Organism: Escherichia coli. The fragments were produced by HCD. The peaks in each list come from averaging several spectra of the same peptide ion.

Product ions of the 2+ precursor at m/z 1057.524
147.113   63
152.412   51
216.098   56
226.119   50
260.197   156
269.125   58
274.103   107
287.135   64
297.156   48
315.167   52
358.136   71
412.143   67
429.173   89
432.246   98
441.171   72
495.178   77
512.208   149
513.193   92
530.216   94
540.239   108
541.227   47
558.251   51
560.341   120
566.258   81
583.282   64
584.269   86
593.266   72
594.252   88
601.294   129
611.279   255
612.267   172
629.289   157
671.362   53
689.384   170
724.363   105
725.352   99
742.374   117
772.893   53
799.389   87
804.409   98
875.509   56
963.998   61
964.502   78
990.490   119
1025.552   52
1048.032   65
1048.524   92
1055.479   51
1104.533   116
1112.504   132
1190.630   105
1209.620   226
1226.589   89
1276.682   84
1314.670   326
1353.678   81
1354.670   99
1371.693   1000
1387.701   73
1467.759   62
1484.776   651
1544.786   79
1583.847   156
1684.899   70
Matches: {"AN(+0.98)GAN(+0.98)TVIGPLNWDEKGDLK": "strong", "AN(+0.98)GANTVIGPLN(+0.98)WDEKGDLK": "very weak"}
The doubt is over which residue is modified.
Modifications: deamidation on N2 and deamidation on N5
Bonds covered: 14 of 19
Protein match: Leucine-specific-binding protein (livK, P04816)
Species: Escherichia coli
Peak assignments, taking the likeliest candidate: 147.113 (y1) | 216.098 (a3) | 260.197 (y2) | 297.156 (int(EKG-H2O)) | 315.167 (int(EKG)) | 412.143 (b5-H2O) | 432.246 (y4) | 513.193 (b6-H2O) | 560.341 (y5) | 612.267 (b7-H2O) | 689.384 (y6) | 725.352 (b8-H2O) | 804.409 (y7) | 964.502 (y18++) | 990.490 (y8) | 1048.524 (precursor-H2O++) | 1104.533 (y9) | 1314.670 (y11) | 1353.678 (y12-H2O) | 1354.670 (y12-NH3) | 1371.693 (y12) | 1467.759 (y13-NH3) | 1484.776 (y13) | 1583.847 (y14) | 1684.899 (y15)